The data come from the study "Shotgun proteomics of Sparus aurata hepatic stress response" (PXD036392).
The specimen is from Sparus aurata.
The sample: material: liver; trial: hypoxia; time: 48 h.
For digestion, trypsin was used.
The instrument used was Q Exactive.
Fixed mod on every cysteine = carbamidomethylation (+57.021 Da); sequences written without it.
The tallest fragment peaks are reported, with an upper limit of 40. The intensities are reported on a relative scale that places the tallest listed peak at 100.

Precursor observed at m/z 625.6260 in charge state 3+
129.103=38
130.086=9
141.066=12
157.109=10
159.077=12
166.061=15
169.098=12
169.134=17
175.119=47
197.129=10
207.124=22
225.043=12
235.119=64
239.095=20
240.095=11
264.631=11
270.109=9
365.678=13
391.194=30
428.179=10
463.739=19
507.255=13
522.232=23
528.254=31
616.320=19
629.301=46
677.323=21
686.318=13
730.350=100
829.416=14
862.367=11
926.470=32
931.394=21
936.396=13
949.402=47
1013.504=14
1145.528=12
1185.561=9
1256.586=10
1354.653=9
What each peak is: y1 +R at 175.119 | y3 +TD at 391.194 | y4 +H at 528.254 | y4^2+ at 264.631 | y5 +T at 629.301 | y6 +T at 730.350 | y6^2+ at 365.678 | y7 +V at 829.416 | y8 +P at 926.470 | y8^2+ at 463.739 | y9 +S at 1013.504 | y9^2+ at 507.255 | y11 +GD at 1185.561 | y12 +A at 1256.586 | y13^2+ +P at 677.323 | b2 +AS at 159.077 | b5 +EPH at 522.232 | b9 at 862.367 | b10 +S at 949.402 | b12 +PV at 1145.528 | y1-18 at 157.109 | b2-18 at 141.066 | b3-18 at 270.109 | b10-18 at 931.394 | PA internal at 169.098 | PV-28 internal at 169.134 | PV internal at 197.129 | PH-28 internal at 207.124 | PH internal at 235.119 | PAGDS internal at 428.179
Candidate: ASEPHPAGDSPVTTHTDR
Probability: 0.99
Formula: C77H119N25O30; Calculated monoisotopic mass: 1873.8555 Da; Matched intensity: 82%; Cleavages seen: 12 of 17; Neutral mass: 1873.856 Da